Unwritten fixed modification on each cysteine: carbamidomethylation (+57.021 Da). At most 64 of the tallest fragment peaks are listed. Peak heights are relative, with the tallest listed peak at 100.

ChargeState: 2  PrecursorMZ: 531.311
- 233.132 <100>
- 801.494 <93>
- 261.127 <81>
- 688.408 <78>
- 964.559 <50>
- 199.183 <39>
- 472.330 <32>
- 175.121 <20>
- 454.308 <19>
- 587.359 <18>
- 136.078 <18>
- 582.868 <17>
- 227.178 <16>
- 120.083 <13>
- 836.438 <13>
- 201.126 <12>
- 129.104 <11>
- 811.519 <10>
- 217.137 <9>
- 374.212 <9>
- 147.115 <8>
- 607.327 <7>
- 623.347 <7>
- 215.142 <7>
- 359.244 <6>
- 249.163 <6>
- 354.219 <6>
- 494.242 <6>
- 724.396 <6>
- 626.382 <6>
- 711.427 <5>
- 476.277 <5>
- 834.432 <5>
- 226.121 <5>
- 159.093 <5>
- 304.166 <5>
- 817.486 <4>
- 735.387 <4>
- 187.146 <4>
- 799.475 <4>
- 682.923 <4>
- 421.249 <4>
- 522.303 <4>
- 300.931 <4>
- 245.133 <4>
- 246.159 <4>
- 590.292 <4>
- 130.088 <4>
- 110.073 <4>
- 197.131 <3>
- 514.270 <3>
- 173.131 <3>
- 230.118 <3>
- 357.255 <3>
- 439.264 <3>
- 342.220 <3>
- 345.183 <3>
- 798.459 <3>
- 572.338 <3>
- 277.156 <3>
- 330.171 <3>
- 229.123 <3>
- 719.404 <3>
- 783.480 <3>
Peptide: P(+15.99)FITDILAR - 0.35
Neutral mass: 1060.607 Da
Fragment matches: 120.083 [Imm-F], 175.121 [y1], 187.146 [int(IT-28)], 197.131 [int(IT-18)], 199.183 [int(IL-28)], 201.126 [int(DI-28)], 215.142 [int(IT)], 227.178 [int(IL)], 229.123 [int(DI)], 233.132 [a2], 246.159 [y2], 261.127 [b2], 330.171 [int(ITD)], 342.220 [y3-17], 359.244 [y3], 374.212 [b3], 472.330 [y4], 522.303 [prec-18^2+], 587.359 [y5], 590.292 [b5], 688.408 [y6], 783.480 [y7-18], 801.494 [y7]

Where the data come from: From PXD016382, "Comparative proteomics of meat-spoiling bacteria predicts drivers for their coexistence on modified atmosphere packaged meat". Conditions of this sample: material: bacterial cells; medium: meat simulation medium; time: exponential growth phase. The peptides come from proteins digested with trypsin. Data were collected with HCD fragmentation on Q Exactive HF-X.